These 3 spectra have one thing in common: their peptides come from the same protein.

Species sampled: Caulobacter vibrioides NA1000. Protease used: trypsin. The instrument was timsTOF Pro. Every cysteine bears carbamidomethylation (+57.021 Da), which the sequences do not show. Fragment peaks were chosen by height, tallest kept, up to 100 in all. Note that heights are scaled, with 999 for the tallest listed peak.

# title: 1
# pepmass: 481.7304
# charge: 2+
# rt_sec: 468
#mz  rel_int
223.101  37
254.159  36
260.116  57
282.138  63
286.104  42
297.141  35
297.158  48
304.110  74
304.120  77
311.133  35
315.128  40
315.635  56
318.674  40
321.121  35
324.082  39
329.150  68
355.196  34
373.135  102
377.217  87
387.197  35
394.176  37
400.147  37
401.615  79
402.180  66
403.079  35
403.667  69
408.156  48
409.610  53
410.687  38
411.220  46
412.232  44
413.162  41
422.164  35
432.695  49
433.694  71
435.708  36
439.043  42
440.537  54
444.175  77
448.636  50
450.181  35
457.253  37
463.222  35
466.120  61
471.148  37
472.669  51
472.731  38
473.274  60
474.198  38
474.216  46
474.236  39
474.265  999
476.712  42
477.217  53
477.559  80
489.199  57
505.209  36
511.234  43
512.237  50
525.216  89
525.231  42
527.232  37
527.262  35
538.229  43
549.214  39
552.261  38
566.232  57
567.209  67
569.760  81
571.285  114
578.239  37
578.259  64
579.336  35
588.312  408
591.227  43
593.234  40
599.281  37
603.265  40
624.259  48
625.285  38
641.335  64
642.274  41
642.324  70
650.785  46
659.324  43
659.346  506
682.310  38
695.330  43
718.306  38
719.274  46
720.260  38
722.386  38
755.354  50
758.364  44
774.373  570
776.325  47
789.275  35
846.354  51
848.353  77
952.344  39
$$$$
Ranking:
#1 STDANPTTR (prob. 0.99)
Annotation: 377.217 is y3; 474.265 is y4; 588.312 is y5; 659.346 is y6; 774.373 is y7; 304.110 is b3; 489.199 is b5; 571.285 is y5-NH3; 641.335 is y6-H2O; 642.324 is y6-NH3; 286.104 is b3-H2O; 472.731 is precursor-H2O++

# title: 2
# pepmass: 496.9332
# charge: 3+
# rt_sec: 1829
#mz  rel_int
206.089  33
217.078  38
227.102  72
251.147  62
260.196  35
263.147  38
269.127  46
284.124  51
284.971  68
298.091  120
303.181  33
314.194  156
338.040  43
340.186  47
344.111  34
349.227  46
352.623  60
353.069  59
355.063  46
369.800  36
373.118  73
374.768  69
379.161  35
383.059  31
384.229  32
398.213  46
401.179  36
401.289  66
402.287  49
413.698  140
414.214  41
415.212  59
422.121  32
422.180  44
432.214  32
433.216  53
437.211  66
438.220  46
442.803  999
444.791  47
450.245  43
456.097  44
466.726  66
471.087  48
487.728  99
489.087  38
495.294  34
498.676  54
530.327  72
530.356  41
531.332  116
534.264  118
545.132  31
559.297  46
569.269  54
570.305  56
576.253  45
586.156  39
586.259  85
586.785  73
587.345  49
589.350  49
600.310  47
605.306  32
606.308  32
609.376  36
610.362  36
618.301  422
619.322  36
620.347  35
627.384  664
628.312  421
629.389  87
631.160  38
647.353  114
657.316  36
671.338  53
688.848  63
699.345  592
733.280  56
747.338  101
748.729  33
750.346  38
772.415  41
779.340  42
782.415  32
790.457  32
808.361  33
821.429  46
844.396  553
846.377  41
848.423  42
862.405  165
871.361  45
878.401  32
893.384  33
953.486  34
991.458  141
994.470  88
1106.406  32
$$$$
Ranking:
#1 LNRDEAYPELLR (prob. 0.99)
Annotation: 401.289 is y3; 530.327 is y4; 627.384 is y5; 314.194 is y5++; 790.457 is y6; 384.229 is b3; 628.312 is b5; 699.345 is b6; 862.405 is b7; 609.376 is y5-H2O; 610.362 is y5-NH3; 844.396 is b7-H2O; 600.310 is a5; 340.186 is PEL internal; 401.179 is RDE internal

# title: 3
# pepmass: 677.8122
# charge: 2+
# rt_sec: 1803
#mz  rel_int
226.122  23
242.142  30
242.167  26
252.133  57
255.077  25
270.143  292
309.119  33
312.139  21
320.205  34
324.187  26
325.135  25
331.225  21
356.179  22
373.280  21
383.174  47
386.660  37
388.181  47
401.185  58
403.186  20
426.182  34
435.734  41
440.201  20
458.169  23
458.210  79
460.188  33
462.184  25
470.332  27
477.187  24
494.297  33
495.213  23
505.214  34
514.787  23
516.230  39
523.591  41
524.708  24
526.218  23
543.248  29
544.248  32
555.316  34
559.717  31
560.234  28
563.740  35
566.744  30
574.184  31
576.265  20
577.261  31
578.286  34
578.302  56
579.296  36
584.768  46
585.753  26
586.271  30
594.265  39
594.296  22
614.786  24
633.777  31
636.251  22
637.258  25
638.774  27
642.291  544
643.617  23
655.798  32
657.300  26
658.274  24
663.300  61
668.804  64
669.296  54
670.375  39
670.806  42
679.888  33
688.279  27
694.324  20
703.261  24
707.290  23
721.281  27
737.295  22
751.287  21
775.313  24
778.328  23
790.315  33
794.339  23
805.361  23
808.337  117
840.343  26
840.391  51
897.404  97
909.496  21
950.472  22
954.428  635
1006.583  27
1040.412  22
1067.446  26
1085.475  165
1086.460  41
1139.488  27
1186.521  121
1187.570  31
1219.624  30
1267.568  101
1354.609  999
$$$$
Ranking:
#1 APTMGGFDQMTAK (prob. 0.99)
Annotation: 578.302 is y5; 840.391 is y7; 897.404 is y8; 954.428 is y9; 1085.475 is y10; 543.248 is y10++; 1186.521 is y11; 642.291 is y12++; 270.143 is b3; 401.185 is b4; 458.210 is b5; 1067.446 is y10-H2O; 584.768 is y11-H2O++; 633.777 is y12-NH3++; 252.133 is b3-H2O; 383.174 is b4-H2O; 440.201 is b5-H2O; 668.804 is precursor-H2O++; 669.296 is precursor-NH3++; 1354.609 is precursor

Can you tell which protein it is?
Phosphoesterase (CCNA_01190, A0A0H3C7I9).

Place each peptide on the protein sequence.
LNRDEAYPELLR (124-135), APTMGGFDQMTAK (280-292), STDANPTTR (429-437).

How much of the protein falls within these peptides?
Covered residues: 34/509 (7%).